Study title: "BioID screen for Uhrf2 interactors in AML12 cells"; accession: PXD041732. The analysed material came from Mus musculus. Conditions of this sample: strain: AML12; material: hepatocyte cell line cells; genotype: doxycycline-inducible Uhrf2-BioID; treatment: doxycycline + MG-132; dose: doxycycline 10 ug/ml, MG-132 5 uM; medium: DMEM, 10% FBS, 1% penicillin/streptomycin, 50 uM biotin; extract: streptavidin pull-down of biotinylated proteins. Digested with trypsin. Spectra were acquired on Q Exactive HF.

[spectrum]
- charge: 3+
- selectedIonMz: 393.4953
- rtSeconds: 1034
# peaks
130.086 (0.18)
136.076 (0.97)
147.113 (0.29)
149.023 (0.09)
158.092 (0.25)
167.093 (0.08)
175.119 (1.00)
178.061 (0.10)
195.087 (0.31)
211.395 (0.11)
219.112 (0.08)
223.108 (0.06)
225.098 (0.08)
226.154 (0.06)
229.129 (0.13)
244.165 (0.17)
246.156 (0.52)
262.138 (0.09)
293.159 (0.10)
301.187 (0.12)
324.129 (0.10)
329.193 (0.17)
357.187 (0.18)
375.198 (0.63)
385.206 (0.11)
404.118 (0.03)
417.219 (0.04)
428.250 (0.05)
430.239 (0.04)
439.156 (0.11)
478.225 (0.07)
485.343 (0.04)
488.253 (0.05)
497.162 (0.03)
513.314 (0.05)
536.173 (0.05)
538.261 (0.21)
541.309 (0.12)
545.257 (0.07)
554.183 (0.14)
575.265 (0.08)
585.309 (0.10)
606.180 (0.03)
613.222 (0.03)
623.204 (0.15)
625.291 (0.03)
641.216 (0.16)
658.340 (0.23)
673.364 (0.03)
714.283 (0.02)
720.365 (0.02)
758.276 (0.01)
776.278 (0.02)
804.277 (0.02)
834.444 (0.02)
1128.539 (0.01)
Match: GHEDDSYEAR - 0.99
Calculated monoisotopic mass: 1177.4636 Da | Precursor mass error: +0.4 ppm | Bonds covered: 8 of 9 | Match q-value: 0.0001 | From protein: Activity-dependent neuroprotector homeobox protein (Adnp, Q9Z103) | Stretches of unproven order: G1-H2
Fragment matches:
175.12  y1
136.08  imm Y
375.20  y3
246.16  y2
195.09  b2
158.09  y1-NH3
538.26  y4
357.19  y3-H2O
641.22  b6
623.20  b6-H2O
554.18  b5
229.13  y2-NH3
439.16  b4
324.13  b3
167.09  a2
536.17  b5-H2O
613.22  a6
625.29  y5
497.16  internal HEDD
776.28  a7
804.28  b7